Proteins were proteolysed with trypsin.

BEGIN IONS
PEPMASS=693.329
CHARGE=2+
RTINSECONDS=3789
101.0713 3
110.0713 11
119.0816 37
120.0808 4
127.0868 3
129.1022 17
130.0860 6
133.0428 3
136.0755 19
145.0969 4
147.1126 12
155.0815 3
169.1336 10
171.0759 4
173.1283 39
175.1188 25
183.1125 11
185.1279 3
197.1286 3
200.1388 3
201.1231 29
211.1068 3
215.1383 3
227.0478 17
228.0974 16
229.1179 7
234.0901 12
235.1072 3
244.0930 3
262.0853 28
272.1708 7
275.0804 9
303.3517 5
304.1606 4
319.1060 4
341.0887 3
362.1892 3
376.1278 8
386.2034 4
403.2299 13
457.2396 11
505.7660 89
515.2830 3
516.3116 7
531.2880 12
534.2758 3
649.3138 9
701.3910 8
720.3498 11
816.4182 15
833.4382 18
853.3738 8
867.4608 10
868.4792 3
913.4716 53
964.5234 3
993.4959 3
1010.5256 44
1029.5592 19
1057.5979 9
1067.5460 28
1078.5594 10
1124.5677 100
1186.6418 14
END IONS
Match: TC[Carbamidomethyl]GGPPN[Deamidated]GIQVER (high, 99%)
Mods: carbamidomethylation on C2 and deamidation on N7; Formula: C56H92N18O21S; Calculated monoisotopic mass: 1384.6405 Da; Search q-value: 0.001; Measured neutral mass: 1384.643 Da; Order taken from the database: T1-C2, G8-I9
Peaks accounted for:
101.0713: imm. Q
127.0868: GP-CO internal
133.0428: imm. C(cam)
155.0815: GP internal
175.1188: y1
201.1231: VE-CO internal
211.1068: VE-H2O internal
229.1179: VE internal
234.0901: a2
262.0853: b2
275.0804: C[Carbamidomethyl]GG internal
304.1606: y2
319.1060: b3
376.1278: b4
386.2034: y3-NH3
403.2299: y3
457.2396: y8^2+
505.7660: y9^2+
531.2880: y4
534.2758: y10^2+
701.3910: y6
816.4182: y7
913.4716: y8
993.4959: y9-NH3
1010.5256: y9
1067.5460: y10
1124.5677: y11